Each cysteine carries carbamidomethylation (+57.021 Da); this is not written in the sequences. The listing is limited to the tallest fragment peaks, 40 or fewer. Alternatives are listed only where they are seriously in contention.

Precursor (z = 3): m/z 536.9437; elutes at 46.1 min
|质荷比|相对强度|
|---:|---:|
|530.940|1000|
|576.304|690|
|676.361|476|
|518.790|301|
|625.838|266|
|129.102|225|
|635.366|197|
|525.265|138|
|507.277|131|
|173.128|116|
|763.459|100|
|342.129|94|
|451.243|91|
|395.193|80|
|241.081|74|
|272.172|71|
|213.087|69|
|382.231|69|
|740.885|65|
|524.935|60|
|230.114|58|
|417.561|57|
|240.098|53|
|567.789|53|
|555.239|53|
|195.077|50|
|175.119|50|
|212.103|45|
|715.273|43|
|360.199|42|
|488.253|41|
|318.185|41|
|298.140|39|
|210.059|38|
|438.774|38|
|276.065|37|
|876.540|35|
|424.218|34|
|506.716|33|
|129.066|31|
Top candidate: QETVDCLKKFNAR (confidence 0.99)
PTMs: only the fixed ones | Monoisotopic mass: 1607.8090 Da | Error: +0.2 ppm | Intensity explained: 77% | Neutral mass: 1607.809 Da
Ion assignments:
mz,ion
175.119,y_1+
230.114,a_2+
240.098,b_2-H2O+
241.081,b_2-NH3+
276.065,int(DC)
318.185,y_5++
342.129,b_3-NH3+
360.199,y_3+
382.231,y_6++
417.561,y_10+++
438.774,y_7++
451.243,y_11+++
518.790,y_8++
530.940,precursor-H2O+++
555.239,b_5-H2O+
567.789,y_9-NH3++
576.304,y_9++
625.838,y_10++
635.366,y_5+
676.361,y_11++
715.273,b_6-H2O+
740.885,y_12++
763.459,y_6+
876.540,y_7+

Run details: Taxonomy: Homo sapiens. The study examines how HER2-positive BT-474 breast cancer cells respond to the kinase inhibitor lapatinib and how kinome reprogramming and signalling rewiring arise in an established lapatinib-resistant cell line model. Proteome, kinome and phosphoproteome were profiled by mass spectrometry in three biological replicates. The peptides come from proteins digested with trypsin. MS/MS fragmentation: HCD.